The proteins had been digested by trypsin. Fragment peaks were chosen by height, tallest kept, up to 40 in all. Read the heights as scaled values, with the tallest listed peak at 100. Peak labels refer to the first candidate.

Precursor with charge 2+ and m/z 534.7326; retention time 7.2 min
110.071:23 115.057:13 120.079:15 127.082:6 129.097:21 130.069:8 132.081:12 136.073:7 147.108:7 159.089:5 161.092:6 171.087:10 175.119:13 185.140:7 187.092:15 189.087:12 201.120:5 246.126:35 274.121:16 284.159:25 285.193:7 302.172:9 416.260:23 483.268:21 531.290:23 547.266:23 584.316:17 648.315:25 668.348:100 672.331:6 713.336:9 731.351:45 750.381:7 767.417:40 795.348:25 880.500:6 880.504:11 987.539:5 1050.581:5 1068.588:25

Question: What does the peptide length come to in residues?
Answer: It contains 9 residues.

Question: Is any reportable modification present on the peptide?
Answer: Affirmative: oxidation on M3 and oxidation on M6.

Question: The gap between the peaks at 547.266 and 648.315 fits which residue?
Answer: Spacing 101.049 -> threonine (T), residue mass 101.048.

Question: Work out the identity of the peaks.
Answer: 175.12 = y1 +R, 547.27 = y5, 648.32 = y6 +T, 795.35 = y7 +M(+15.99), 274.12 = b2 +SW, 483.27 = y5-CH4SO, 584.32 = y6-CH4SO, 731.35 = y7-CH4SO, 246.13 = a2

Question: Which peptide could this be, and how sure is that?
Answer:
1. SWM(+15.99)TPM(+15.99)GAR: near certain, 99%

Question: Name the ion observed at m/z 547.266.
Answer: Assignment for m/z 547.266: y5, i.e. the last 5 residues (PMGAR), charge 1+.

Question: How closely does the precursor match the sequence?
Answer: The theoretical value, m/z 534.7337, yields a relative error of -2.0 ppm.